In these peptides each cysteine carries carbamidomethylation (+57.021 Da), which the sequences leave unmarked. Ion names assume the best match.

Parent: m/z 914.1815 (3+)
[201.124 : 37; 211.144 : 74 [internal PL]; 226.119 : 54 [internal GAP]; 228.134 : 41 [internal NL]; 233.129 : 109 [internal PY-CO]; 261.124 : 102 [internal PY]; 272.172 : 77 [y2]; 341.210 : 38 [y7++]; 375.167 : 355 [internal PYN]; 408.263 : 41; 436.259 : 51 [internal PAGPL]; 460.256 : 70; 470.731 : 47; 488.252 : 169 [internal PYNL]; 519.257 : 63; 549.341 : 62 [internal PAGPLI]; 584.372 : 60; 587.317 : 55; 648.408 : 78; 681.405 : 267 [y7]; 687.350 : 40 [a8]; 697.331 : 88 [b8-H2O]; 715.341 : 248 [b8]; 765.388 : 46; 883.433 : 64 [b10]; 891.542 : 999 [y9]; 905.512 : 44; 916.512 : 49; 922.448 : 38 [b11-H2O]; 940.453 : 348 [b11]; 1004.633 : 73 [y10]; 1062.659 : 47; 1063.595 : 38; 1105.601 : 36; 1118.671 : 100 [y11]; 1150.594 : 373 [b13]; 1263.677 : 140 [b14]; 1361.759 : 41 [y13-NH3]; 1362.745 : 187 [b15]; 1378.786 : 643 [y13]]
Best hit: PATGPYGAPAGPLIVPYNLPLPGGVVPR (very likely)
Modifications: none
Calculated mass: 2739.5112 Da
Precursor mass error: +4.2 ppm
Intensity explained: 87%
Bonds covered: 11 of 27
Protein match: Galectin-3 (LGALS3, P17931)

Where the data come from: organism=Homo sapiens. Sample conditions: material: cell line; strain: OVCAR5. The fragmentation method was HCD.